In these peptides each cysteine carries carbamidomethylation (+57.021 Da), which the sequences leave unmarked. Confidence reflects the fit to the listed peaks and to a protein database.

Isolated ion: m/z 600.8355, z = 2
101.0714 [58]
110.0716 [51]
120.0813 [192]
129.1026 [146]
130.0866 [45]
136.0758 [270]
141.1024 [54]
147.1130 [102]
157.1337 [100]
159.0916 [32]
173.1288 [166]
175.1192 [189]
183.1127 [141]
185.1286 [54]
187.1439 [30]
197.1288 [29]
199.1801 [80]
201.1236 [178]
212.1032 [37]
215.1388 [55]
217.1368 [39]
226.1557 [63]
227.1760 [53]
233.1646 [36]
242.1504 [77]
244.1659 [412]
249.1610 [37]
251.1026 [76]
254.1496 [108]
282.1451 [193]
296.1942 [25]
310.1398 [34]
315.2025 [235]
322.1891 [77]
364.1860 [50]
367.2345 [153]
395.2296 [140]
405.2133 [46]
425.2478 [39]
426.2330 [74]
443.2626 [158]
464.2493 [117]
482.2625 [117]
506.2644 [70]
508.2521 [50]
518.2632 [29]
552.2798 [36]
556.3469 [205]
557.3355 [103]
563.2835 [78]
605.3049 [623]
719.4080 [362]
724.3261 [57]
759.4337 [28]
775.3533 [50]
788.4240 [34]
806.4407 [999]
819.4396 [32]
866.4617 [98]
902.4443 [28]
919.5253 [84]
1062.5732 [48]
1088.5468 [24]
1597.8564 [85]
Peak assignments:
mz,ion
147.1130,y1 +K
244.1659,y2 +P
315.2025,y3 +A
443.2626,y4 +Q
556.3469,y5 +I
719.4080,y6 +Y
806.4407,y7 +S
919.5253,y8 +L
282.1451,b3 +[-17.0265]-QVA
395.2296,b4 +L
482.2625,b5 +S
129.1026,y1-H2O
130.0866,y1-NH3
226.1557,y2-H2O
425.2478,y4-H2O
426.2330,y4-NH3
788.4240,y7-H2O
464.2493,b5-H2O
183.1127,a2
254.1496,a3
367.2345,a4
157.1337,int AL-CO
173.1288,int LS-CO
185.1286,int AL
201.1236,int LS
242.1504,int IQ
251.1026,int SY
364.1860,int LSY
405.2133,int YIQ
101.0714,imm Q
136.0758,imm Y
Assignment: [-17.0265]-QVALSYIQAPK (99%)
PTMs: cyclisation to pyroglutamate on the N-terminus | Formula: C56H89N13O16 | Theoretical neutral mass: 1199.6550 Da | Mass error: +1.2 ppm | Bond coverage: 8 of 10 | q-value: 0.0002 | Protein: Uncharacterized protein (Tb11.01.5780, Q382B8) | Protein positions: 29-39 | Organism: Trypanosoma brucei | Precursor neutral mass: 1199.656 Da

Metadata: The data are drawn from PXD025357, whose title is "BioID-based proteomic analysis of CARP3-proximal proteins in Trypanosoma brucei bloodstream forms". In terms of species, the sample is from Trypanosoma brucei. Cleaved with trypsin. Run on Q Exactive. The peak lists were processed by MaxQuant, which moves fragments of known charge to their 1+ m/z.